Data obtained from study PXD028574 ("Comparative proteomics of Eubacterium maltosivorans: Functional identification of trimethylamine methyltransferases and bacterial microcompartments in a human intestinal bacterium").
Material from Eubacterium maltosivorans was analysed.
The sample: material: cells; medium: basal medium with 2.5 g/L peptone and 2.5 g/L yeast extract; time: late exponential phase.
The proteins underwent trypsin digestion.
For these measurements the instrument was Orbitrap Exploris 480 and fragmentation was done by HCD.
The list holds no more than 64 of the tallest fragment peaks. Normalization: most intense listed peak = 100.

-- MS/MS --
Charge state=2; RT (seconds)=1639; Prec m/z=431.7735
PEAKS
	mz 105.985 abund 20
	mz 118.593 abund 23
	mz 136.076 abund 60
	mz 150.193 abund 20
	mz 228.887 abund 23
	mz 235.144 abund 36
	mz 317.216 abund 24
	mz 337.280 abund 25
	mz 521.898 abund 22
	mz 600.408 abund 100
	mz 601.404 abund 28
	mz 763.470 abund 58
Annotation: 136.076: immonium Y, 235.144: a2, 317.216: y3, 600.408: y6, 763.470: y7
Sequences that fit:
* VYGILGIK, 0.90
Modifications: none
Theoretical neutral mass: 861.5324 Da
Bond coverage: 3 of 7
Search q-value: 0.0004
Protein: CRISPR-associated protein (CPZ25_013990, A0A4P9CA33)
Protein positions: 5-12
Taxon: Eubacterium maltosivorans
Observed mass: 861.532 Da